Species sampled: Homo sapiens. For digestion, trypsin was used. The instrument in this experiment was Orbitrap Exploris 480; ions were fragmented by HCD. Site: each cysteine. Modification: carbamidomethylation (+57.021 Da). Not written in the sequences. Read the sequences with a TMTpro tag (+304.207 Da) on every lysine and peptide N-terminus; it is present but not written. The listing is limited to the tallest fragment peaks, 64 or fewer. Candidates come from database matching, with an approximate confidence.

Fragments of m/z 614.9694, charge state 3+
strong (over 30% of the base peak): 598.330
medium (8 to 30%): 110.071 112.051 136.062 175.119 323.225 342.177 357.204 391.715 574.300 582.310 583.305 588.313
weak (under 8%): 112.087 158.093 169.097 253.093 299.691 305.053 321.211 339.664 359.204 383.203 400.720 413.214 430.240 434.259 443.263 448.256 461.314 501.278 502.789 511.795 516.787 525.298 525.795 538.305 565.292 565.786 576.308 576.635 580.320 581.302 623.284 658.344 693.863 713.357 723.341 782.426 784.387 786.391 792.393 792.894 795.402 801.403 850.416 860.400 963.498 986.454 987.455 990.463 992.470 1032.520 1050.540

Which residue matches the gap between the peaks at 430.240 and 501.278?
Here the gap is 71.038, a match for alanine (A) with its residue mass of 71.037.

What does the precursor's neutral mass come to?
A neutral mass of 1841.886 Da follows from (m/z − 1.00728) × 3.

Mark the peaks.
175.119 → y1
359.204 → y3
430.240 → y4
501.278 → y5
598.330 → y6
713.357 → y7
850.416 → y8
963.498 → y9
461.314 → b1
299.691 → b2++
357.204 → b3++
623.284 → b7++
158.093 → y1-NH3
342.177 → y3-NH3
413.214 → y4-NH3
580.320 → y6-H2O
581.302 → y6-NH3
1032.520 → y10-H3PO4
782.426 → b4-H3PO4
391.715 → b4-H3PO4++
448.256 → b5-H3PO4++
516.787 → b6-H3PO4++
574.300 → b7-H3PO4++
658.344 → b9-H3PO4++
693.863 → b10-H3PO4++
582.310 → precursor-H3PO4+++
169.097 → internal PA
253.093 → internal HD
110.071 → immonium H
112.087 → immonium R-NH3

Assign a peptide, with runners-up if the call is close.
#1 RHDS(ph)LHDPAAPSR - 99%